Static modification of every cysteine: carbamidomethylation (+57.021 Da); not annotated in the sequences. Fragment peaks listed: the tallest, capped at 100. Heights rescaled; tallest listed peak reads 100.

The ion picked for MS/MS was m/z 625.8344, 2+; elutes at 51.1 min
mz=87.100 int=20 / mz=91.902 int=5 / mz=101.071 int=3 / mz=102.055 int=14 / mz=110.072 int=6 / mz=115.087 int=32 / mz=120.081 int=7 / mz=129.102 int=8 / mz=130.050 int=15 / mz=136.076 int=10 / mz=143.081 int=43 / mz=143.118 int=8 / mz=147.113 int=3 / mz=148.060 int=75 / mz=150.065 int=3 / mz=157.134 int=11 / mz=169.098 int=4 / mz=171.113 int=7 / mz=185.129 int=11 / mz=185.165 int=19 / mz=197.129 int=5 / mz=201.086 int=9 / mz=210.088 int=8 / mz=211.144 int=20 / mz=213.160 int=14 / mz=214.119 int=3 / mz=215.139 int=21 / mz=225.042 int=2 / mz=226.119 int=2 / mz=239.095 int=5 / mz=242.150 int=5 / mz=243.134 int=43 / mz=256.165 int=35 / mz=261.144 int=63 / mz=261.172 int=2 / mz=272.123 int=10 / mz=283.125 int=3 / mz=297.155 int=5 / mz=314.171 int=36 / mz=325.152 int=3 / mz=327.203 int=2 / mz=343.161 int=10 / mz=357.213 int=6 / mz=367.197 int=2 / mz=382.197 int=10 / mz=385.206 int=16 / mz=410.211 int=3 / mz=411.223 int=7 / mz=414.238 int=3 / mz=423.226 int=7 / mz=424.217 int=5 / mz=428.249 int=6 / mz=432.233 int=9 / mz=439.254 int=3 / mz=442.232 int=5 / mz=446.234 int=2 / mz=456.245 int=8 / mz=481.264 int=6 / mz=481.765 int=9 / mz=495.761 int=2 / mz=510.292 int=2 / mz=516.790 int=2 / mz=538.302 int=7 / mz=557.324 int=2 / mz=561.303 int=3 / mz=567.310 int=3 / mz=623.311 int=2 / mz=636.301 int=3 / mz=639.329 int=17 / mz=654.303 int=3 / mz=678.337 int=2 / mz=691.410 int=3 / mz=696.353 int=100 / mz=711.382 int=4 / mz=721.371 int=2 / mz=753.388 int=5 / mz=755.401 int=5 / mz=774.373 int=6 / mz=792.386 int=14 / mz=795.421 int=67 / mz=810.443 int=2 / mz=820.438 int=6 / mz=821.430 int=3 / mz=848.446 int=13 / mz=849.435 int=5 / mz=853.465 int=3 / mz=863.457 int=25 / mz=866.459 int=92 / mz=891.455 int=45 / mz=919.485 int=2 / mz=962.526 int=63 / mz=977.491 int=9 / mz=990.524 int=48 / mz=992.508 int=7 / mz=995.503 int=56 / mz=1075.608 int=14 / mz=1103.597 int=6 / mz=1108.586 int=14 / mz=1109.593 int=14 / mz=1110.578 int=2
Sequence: unassigned
Measured neutral mass: 1249.654 Da

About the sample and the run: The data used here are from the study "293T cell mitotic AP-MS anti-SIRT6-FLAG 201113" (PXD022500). The sample was taken from Homo sapiens. Protease: trypsin. Fragment spectra were generated by HCD and measured on Q Exactive HF.